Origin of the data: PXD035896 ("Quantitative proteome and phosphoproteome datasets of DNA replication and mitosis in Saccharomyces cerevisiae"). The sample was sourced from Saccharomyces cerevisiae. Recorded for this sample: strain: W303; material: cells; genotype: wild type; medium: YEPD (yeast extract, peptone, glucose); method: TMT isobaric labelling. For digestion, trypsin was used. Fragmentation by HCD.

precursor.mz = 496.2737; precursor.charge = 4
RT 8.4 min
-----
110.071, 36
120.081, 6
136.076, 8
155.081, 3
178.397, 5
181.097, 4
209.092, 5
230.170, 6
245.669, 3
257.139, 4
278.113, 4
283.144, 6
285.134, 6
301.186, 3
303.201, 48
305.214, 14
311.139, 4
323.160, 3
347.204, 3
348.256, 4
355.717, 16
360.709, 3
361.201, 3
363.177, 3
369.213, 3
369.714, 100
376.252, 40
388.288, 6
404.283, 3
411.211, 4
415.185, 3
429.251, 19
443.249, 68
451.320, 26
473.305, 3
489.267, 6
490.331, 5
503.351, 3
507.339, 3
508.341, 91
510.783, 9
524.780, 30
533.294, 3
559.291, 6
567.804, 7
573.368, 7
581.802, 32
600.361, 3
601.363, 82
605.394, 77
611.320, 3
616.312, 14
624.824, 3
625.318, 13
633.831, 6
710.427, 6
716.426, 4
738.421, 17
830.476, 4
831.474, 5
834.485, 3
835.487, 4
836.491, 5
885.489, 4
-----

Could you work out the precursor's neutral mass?
1981.066 Da, the result of (m/z minus 1.00728) times 4.

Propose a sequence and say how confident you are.
[TMTpro]-APQHFYNSQPGK[TMTpro], almost certain

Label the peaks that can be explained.
m/z 451.320: y1 +K[TMTpro]
m/z 508.341: y2 +G
m/z 605.394: y3 +P
m/z 303.201: y3²⁺
m/z 376.252: b1 +[TMTpro]-A
m/z 473.305: b2 +P
m/z 601.363: b3 +Q
m/z 738.421: b4 +H
m/z 369.714: b4²⁺
m/z 885.489: b5 +F
m/z 443.249: b5²⁺
m/z 524.780: b6²⁺ +Y
m/z 581.802: b7²⁺ +N
m/z 625.318: b8²⁺ +S
m/z 490.331: y2-H2O
m/z 716.426: y4-NH3
m/z 360.709: b4-H2O²⁺
m/z 361.201: b4-NH3²⁺
m/z 616.312: b8-H2O²⁺
m/z 348.256: a1
m/z 573.368: a3
m/z 710.427: a4
m/z 155.081: int(PG)
m/z 257.139: int(HF-CO)
m/z 278.113: int(YN)
m/z 283.144: int(FY-CO)
m/z 285.134: int(HF)
m/z 311.139: int(FY)
m/z 363.177: int(PQH)
m/z 110.071: imm H
m/z 120.081: imm F
m/z 136.076: imm Y
m/z 305.214: intact tag

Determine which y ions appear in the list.
y1, y2 and y3.